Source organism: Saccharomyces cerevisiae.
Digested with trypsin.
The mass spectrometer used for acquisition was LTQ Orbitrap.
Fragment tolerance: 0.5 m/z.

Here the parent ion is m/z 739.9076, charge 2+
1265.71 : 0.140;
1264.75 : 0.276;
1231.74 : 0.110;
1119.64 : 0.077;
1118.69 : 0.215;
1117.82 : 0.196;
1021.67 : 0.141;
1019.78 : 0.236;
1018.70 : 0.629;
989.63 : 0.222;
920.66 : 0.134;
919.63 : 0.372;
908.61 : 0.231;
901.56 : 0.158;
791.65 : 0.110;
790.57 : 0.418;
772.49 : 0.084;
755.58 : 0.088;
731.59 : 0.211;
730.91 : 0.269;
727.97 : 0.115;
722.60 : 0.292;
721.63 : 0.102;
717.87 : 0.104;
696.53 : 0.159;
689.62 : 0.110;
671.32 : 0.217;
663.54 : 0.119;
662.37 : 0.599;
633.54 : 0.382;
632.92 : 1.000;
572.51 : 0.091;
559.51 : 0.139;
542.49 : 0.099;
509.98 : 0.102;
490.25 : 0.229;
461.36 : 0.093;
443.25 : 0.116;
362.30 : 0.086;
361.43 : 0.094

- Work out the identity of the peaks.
  361.43 [y3]; 490.25 [y4]; 662.37 [y6]; 790.57 [y7]; 919.63 [y8]; 1018.70 [y9]; 509.98 [y9(2+)]; 1117.82 [y10]; 559.51 [y10(2+)]; 1264.75 [y11]; 632.92 [y11(2+)]; 362.30 [b3]; 461.36 [b4]; 989.63 [b9]; 1118.69 [b10]; 1231.74 [b11]; 772.49 [y7-H2O]; 901.56 [y8-H2O]; 542.49 [b5-H2O]; 689.62 [y12(2+) or b6]; 730.91 [precursor-H2O(2+)]; 663.54 [y6+i]; 791.65 [y7+i]; 920.66 [y8+i]; 1019.78 [y9+i]; 1119.64 [b10+i]; 1265.71 [y11+i]

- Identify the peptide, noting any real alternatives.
  TIFVVEKGDEITK
ID confidence: 0.99

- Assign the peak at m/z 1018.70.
  m/z 1018.70 is identified as y9, representing the last 9 residues (VEKGDEITK), charge 1+.

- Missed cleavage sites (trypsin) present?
  Missed sites: 1, after K7.